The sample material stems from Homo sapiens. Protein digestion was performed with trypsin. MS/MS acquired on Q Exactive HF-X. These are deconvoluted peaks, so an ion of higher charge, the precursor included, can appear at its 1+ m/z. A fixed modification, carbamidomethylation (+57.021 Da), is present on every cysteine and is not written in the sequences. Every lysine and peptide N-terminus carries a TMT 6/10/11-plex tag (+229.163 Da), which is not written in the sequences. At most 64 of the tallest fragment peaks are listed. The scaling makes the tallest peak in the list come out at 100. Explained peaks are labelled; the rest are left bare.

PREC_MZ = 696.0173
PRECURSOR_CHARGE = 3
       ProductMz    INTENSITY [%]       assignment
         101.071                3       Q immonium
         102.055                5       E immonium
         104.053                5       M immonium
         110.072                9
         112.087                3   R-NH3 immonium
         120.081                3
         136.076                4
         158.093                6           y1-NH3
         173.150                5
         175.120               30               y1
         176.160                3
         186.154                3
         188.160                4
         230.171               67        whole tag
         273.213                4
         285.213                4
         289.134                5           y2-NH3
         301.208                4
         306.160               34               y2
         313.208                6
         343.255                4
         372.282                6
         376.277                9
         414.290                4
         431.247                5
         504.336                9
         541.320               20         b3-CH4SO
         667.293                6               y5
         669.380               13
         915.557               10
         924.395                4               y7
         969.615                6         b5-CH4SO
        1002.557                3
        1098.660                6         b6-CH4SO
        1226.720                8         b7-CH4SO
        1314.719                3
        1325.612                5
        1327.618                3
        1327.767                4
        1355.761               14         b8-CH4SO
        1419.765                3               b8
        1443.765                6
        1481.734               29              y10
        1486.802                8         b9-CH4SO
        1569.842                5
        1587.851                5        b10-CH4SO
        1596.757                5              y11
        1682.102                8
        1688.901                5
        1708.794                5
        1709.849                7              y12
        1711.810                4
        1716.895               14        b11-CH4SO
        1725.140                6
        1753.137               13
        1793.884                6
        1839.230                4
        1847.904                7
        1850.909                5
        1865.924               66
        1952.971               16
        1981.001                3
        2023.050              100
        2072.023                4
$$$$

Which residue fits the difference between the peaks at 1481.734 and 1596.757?
The residue mass of aspartate (D) is 115.027, which matches the gap of 115.023.

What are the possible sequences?
M[Oxidation]LDAKEQEMTEMR [confident, 99%]

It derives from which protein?
Lamin-B2 (LMNB2, Q03252), residues 352 to 364.

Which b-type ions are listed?
b8.